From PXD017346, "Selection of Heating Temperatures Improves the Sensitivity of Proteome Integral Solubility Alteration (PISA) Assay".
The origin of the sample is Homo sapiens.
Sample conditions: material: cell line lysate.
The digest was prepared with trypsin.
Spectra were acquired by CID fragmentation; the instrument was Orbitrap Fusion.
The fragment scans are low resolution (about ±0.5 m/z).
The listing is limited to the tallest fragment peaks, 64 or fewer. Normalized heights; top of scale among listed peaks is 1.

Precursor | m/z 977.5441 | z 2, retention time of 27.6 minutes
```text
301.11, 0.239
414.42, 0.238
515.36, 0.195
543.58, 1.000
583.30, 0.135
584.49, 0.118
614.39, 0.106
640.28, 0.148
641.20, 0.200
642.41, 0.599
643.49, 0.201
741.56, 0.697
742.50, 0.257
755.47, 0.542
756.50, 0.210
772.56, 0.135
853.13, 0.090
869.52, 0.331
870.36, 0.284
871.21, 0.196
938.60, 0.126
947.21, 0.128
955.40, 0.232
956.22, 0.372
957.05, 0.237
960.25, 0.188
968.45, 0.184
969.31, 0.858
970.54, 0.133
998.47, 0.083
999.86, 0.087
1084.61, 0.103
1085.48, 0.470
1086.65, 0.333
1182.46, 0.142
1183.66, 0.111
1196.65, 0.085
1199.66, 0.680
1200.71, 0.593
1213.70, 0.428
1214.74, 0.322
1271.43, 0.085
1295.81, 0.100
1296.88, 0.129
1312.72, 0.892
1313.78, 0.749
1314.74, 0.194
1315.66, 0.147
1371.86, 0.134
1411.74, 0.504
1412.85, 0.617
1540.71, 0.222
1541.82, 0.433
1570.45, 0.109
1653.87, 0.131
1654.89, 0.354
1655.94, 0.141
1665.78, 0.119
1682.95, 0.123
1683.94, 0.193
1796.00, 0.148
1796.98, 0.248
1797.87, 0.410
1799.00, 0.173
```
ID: [+229.1629]-ALEVLNSQETGPTLPR
Estimated confidence: 99%
Mods: a TMT 6/10/11-plex tag on the N-terminus | Calculated monoisotopic mass: 1953.0734 Da | Mass error: +0.1 ppm | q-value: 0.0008 | Neutral mass: 1953.074 Da | Cleavage: one end was not made by the enzyme | Residues whose order the peaks leave open: P12-L14, P15-R16
Marked peaks: b1 at 301.11; b2 at 414.42; a3 at 515.36; y10²⁺ or b3 at 543.58; y5 at 583.30; a4 at 614.39; y6 at 640.28; b4 at 642.41; b4 M+1 at 643.49; y7 at 741.56; y7 M+1 at 742.50; b5 at 755.47; b5 M+1 at 756.50; b6 at 869.52; b7-H2O at 938.60; p-H2O²⁺ at 968.45; y9 at 998.47; b8 at 1084.61; y10 at 1085.48; y10 M+1 at 1086.65; b9-NH3 at 1196.65; y11 at 1199.66; y11 M+1 at 1200.71; b9 at 1213.70; b9 M+1 at 1214.74; y12 at 1312.72; y12 M+1 at 1313.78; b11 at 1371.86; y13 at 1411.74; y14 at 1540.71; y15 at 1653.87; b14-NH3 at 1665.78; b14 at 1682.95